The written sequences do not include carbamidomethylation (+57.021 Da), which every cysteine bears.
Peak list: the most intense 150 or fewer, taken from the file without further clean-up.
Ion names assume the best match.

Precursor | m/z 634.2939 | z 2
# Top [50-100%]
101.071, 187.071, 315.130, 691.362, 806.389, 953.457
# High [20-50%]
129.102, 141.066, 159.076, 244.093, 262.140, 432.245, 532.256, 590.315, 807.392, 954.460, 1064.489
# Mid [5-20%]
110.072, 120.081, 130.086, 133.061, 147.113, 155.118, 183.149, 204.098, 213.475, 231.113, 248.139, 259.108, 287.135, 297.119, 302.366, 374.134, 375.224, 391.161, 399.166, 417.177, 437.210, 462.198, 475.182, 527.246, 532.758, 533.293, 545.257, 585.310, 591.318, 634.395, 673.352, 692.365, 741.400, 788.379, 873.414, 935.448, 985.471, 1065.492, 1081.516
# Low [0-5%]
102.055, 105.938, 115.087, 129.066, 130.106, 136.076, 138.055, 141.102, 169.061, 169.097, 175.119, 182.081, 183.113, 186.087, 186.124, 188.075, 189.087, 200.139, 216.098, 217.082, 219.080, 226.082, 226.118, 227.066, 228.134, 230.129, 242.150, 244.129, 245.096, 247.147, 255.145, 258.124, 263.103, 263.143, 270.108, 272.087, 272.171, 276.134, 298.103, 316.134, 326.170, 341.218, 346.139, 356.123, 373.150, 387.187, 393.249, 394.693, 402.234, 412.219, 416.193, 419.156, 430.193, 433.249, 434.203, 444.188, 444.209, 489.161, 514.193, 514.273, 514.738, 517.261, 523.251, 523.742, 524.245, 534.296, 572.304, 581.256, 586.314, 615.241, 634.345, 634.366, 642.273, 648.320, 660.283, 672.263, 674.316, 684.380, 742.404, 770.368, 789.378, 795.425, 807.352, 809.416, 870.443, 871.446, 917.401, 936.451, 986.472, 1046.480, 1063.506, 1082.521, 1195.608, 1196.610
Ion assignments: y(8) (806.389), y(9) (953.457), imm. Q (101.071), y(7) (691.362), b(2) (187.071), b(3) (315.130), y(6) (590.315), y(10)-H2O++ (532.256), y(9) isotope (954.460), y(2) (262.140), a(2) (159.076), y(8) isotope (807.392), internal DQ (244.093), y(4) (432.245), y(1)-H2O (129.102), y(10)-NH3 (1064.489), y(10)-H2O++ isotope (532.758), y(1) (147.113), y(7) isotope (692.365), y(5) (533.293), y(8)-H2O (788.379), internal QF-CO (248.139), y(6) isotope (591.318), y(9)-H2O (935.448), imm. F (120.081), y(3) (375.224), a(3) (287.135), y(1)-NH3 (130.086), b(3)-H2O (297.119), y(7)-H2O (673.352), y(10)-NH3 isotope (1065.492), internal DQF (391.161), b(4) (462.198), y(10) (1081.516), a(4) (434.203), b(3)-NH3 (298.103), internal TGLD (387.187), internal QF (276.134), y(2)-H2O (244.129), internal DT (217.082), y(4) isotope (433.249), b(3) isotope (316.134), y(6)-H2O (572.304), y(1)-H2O isotope (130.106), y(9)-H2O isotope (936.451), internal DT-CO (189.087), y(10) isotope (1082.521), internal GTG (216.098), y(8)-H2O++ (394.693), y(5) isotope (534.296), b(2) isotope (188.075), internal FD (263.103), b(4)-H2O (444.188), y(10)-H2O (1063.506), internal DQ isotope (245.096), b(2)-H2O (169.061), y(2) isotope (263.143), y(8)-H2O isotope (789.378)
Possible peptides:
  ADQFDTGTGLDK (confidence 0.99)
PTMs: none | Chemical formula: C53H82N14O22 | Calculated monoisotopic mass: 1266.5728 Da | Precursor mass error: +0.3 ppm | Matched intensity: 71% | Cleavages seen: 10 of 11 | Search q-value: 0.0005 | Specificity: one end was not made by the enzyme | Order not shown by the fragments: A1-D2

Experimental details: Sample organism: Legionella pneumophila. The enzyme used for digestion was trypsin. The measurements used Q Exactive as the mass spectrometer and HCD for fragmentation.